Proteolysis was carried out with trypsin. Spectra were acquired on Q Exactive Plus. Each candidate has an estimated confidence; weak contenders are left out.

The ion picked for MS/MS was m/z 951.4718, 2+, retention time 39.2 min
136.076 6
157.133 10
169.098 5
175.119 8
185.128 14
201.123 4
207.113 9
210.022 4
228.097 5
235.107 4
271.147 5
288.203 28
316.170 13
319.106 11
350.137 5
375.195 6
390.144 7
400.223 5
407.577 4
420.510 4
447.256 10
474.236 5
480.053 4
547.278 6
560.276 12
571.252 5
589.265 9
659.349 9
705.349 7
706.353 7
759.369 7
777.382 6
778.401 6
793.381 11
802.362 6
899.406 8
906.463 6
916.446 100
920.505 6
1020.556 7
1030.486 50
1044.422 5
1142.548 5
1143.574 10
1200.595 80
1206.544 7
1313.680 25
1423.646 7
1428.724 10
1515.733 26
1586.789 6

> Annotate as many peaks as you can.
ion	m/z
a2	157.13
y1	175.12
b2	185.13
y2	288.20
b3	316.17
b5	474.24
y5	547.28
b6-H2O	571.25
b6	589.27
y7	705.35
b8	759.37
y8-NH3	802.36
y9	916.45
y10	1030.49
y11	1143.57
y12	1200.60
y13	1313.68
y15	1515.73

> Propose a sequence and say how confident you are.
AIMASDLGLNPNSAGSDIR
Chance of being right: 0.99